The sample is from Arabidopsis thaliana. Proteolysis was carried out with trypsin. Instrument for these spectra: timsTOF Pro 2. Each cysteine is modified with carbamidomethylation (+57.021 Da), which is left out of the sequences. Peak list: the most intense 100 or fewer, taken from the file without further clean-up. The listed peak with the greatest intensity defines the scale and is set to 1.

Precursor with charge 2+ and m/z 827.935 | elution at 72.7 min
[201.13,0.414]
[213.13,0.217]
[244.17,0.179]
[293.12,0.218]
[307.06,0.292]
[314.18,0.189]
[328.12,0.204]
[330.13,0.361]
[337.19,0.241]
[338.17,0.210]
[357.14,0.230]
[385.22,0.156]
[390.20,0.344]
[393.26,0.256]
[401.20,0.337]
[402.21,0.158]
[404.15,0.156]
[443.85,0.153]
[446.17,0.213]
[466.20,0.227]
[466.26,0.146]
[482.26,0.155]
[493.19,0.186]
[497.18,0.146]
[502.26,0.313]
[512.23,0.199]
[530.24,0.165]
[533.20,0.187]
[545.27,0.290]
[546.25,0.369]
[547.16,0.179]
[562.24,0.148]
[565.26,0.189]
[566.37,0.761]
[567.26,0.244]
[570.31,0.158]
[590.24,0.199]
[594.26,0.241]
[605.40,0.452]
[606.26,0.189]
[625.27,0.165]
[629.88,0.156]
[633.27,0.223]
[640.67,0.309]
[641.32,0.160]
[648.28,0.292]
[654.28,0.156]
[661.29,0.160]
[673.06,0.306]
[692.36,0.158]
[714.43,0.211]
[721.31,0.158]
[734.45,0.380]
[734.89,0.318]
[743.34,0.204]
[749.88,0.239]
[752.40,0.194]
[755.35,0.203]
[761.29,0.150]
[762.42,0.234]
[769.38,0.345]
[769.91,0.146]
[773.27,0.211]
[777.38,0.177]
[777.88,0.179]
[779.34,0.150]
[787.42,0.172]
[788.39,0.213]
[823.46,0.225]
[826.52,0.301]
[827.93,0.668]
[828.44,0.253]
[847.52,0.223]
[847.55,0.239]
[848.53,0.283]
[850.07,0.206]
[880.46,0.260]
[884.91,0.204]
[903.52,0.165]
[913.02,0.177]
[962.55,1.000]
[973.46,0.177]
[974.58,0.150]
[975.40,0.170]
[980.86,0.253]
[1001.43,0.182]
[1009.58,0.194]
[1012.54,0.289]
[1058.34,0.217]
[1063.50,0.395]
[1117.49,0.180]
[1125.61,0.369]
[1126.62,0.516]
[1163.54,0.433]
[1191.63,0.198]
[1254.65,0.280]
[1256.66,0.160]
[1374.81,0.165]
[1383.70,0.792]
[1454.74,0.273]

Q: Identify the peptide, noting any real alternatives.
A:
* SLAEEYDLELVFVK	99%

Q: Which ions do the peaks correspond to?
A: y8+ 962.55; y11+ 1383.70; precursor++ 827.93; y9+ 13C 1126.62; y5+ 605.40; b10+ 1163.54; y6+ 734.45; y9+ 1125.61; b4+ 401.20; y10+ 1254.65; y12+ 1454.74; y3+ 393.26; precursor++ 13C 828.44; y7+ 847.52; b5-H2O+ 512.23; internal AEEY 493.19; b5+ 530.24; b4+ 13C 402.21; y11++ 692.36

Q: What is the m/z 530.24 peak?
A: The ion at m/z 530.24 is b5+, corresponding to the first 5 residues (SLAEE), charge 1+.